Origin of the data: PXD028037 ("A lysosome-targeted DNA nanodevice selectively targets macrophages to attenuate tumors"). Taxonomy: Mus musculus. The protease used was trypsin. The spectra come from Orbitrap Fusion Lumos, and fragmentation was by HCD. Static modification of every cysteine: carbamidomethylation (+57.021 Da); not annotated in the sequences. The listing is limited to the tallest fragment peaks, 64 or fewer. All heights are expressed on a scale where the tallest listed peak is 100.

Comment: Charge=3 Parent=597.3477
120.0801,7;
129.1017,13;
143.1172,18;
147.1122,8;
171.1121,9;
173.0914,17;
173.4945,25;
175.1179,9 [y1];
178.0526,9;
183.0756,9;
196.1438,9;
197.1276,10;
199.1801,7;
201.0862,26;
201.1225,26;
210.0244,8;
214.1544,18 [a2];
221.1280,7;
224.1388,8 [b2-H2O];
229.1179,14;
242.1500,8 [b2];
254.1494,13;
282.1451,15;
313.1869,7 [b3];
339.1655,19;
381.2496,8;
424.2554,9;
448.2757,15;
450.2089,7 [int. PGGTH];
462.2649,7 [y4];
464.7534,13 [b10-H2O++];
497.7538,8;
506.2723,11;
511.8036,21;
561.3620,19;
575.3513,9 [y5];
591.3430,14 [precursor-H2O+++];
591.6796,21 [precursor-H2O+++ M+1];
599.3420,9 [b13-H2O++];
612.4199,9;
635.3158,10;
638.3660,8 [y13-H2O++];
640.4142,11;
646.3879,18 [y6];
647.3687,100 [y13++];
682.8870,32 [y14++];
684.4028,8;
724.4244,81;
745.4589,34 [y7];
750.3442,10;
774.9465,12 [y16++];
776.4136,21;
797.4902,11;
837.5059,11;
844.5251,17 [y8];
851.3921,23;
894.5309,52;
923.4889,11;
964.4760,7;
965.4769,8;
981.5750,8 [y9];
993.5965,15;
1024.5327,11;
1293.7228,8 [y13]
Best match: QLALAPGGTHVVALVSTR
Probability correct: 99%
Calculated mass: 1789.0210 Da; Backbone bonds with an ion: 11 of 17; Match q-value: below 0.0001; Protein match: WD repeat-containing protein 81 (Wdr81, Q5ND34); Position in protein: 44-61; Measured neutral mass: 1789.021 Da; Order not fixed by the main ion series: Q1-L2, P6-T9, V15-T17
Probably co-isolated: EAVGIYISTLK/2 at m/z 597.34, with y1 (147.1122), b2 (201.0862), y4 (448.2757), y5 (561.3620), y6 (724.4244), y7 (837.5059), y8 (894.5309), y9 (993.5965)